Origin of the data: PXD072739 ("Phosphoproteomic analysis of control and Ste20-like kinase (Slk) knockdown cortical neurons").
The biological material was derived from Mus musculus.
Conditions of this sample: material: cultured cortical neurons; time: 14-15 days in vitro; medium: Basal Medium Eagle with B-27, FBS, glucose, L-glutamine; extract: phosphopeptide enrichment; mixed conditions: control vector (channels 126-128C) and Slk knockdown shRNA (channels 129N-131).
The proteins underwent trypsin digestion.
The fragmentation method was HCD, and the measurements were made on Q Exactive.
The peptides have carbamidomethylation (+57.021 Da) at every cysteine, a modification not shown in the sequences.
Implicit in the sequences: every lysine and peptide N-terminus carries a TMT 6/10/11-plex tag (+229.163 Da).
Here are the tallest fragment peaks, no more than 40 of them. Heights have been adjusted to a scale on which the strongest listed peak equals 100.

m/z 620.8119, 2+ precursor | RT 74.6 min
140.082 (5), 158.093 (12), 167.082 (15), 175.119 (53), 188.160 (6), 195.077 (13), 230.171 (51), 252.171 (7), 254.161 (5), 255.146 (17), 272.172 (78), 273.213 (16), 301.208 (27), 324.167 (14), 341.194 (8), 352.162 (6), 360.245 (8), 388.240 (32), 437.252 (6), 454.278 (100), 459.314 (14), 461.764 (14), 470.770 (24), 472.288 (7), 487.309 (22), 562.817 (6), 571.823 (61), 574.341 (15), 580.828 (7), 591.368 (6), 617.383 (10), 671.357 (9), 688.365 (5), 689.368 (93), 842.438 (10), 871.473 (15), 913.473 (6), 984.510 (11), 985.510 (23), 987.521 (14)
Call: ASVSDLS(ph)PR
Chance of being right: 99%
Theoretical neutral mass: 1239.6063 Da | Precursor mass error: +2.4 ppm | Explained intensity: 76% | From protein: Thyroid hormone receptor-associated protein 3 (Thrap3, Q569Z6) | Organism: Mus musculus | Observed mass: 1239.609 Da | Order not fixed by the main ion series: L6-S7
Peak labels:
y1-NH3: 158.093
y1: 175.119
whole tag: 230.171
y2-H2O: 254.161
y2-NH3: 255.146
y2: 272.172
a1: 273.213
b1: 301.208
y3-H3PO4: 341.194
a2: 360.245
b2: 388.240
y4-H3PO4: 454.278
a3: 459.314
b3: 487.309
parent-H3PO4++: 571.823
b4: 574.341
b5-H2O: 671.357
b5: 689.368
y8-H3PO4: 842.438
b7-H3PO4: 871.473